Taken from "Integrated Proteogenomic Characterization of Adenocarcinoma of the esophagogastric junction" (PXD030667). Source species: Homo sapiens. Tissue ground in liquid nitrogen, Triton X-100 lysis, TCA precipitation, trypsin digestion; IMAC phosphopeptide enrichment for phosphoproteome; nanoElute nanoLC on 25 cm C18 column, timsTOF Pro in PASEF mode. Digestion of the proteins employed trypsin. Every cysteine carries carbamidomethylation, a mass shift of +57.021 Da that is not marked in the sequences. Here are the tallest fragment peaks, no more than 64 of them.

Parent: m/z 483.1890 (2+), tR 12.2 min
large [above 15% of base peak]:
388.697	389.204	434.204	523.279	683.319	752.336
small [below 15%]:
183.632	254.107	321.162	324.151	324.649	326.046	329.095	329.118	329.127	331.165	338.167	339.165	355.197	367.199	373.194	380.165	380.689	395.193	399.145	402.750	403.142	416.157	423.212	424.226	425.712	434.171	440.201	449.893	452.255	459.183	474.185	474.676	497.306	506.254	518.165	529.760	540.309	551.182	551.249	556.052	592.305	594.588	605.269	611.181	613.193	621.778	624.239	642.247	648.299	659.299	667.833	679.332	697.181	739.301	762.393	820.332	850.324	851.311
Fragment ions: 611.181 y5, 355.197 b3, 452.255 b4, 523.279 b5, 683.319 b6, 850.324 b7, 416.157 y4-H3PO4, 642.247 y6-H3PO4, 739.301 y7-H3PO4, 338.167 b3-NH3, 506.254 b5-NH3, 752.336 b7-H3PO4, 434.204 parent-H3PO4++, 474.185 parent-H2O++, 474.676 parent-NH3++, 329.127 int(PAC), 395.193 int(PEPA)
Peptide call: KPEPACS(ph)P (high)
Mods: phosphorylation on S7
Elemental formula: C37H61N10O16PS
Calculated monoisotopic mass: 964.3725 Da
Precursor mass error: -9.4 ppm
Share of listed intensity explained: 30%
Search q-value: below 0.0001